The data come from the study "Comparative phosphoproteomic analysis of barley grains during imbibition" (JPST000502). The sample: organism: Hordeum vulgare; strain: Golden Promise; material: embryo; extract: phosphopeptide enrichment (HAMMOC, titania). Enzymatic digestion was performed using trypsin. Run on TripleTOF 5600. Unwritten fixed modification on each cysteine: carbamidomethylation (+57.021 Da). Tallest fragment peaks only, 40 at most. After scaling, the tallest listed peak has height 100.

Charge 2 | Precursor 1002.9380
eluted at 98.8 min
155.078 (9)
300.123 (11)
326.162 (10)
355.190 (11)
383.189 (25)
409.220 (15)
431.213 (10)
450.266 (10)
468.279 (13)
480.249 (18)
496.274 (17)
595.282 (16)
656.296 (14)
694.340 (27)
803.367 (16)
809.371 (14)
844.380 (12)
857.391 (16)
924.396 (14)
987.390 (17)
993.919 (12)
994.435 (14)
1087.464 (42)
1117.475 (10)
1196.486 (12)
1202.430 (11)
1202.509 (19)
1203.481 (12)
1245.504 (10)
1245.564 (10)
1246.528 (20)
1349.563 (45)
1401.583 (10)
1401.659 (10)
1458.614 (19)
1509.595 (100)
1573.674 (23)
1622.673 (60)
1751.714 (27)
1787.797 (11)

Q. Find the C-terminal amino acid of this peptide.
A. Arginine (R)

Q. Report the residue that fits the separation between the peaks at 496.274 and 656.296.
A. The gap comes to 160.022. The residue that fits is cysteine (C) with carbamidomethylation, residue mass 160.031.

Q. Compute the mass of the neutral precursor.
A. With 1.00728 as the proton mass, (m/z − 1.00728) × 2 = 2003.861 Da.

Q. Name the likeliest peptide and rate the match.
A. GPVEICFDYDDVDAAYR
Assignment confidence: 99%

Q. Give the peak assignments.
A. b2 = 155.08, b4 = 383.19, y3 = 409.22, a5 = 468.28, y4 = 480.25, b5 = 496.27, y5 = 595.28, b6 = 656.30, y6 = 694.34, b7 = 803.37, y7 = 809.37, y8 = 924.40, p-H2O²⁺ = 993.92, p-NH3²⁺ = 994.44, y9 = 1087.46, b10 = 1196.49, y10 = 1202.51, y11 = 1349.56, y12 = 1509.60, y13 = 1622.67, y14 = 1751.71

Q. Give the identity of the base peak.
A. That's y12 at m/z 1509.595, in other words the last 12 residues (CFDYDDVDAAYR), charge 1+.